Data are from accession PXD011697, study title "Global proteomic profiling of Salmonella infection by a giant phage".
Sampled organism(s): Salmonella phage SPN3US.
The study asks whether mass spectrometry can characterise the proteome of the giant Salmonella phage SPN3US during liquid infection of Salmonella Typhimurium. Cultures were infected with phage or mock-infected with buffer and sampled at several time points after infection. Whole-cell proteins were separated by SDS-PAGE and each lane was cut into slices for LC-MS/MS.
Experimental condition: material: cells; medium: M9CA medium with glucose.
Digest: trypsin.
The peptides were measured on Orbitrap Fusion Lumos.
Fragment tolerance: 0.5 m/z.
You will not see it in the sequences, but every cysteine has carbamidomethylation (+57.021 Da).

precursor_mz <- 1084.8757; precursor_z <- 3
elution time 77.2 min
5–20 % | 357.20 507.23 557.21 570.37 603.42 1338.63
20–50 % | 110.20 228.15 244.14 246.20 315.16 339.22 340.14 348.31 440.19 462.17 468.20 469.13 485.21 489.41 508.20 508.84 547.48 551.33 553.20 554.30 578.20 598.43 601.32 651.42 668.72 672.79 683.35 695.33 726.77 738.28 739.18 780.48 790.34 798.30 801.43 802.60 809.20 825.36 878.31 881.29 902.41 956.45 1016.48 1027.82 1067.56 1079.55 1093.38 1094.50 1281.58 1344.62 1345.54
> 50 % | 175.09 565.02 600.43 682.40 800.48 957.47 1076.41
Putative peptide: RYEEVSHNLAYLQAQLDEHGVNAQIQAR (99%)
Modifications: none
Formula: C140H218N44O46
Monoisotopic mass: 3251.6072 Da
Error: -0.6 ppm
Matched intensity: 44%
Measured neutral mass: 3251.605 Da
Residues the ladder does not order: R1-E4, S6-N8, Y11-L12, L16-D17, G20-V21, N22-Q24, I25-Q26
Ion assignments:
| m/z | ion |
|---|---|
| 175.09 | y1 |
| 246.20 | y2 |
| 244.14 | y4²⁺ |
| 800.48 | y7 |
| 956.45 | y9 |
| 1093.38 | y10 |
| 547.48 | y10²⁺ |
| 790.34 | y14²⁺ |
| 825.36 | y15²⁺ |
| 1027.82 | y18²⁺ |
| 1338.63 | y24²⁺ |
| 578.20 | b4 |
| 339.22 | b5²⁺ |
| 508.20 | b8²⁺ |
| 565.02 | b9²⁺ |
| 600.43 | b10²⁺ |
| 738.28 | b12²⁺ |
| 802.60 | b13²⁺ |
| 902.41 | b15²⁺ |
| 1016.48 | b17²⁺ |
| 228.15 | y2-H2O |
| 357.20 | y3-NH3 |
| 1344.62 | b11-H2O |
| 110.20 | immonium H |
| 801.43 | y7 M+1 |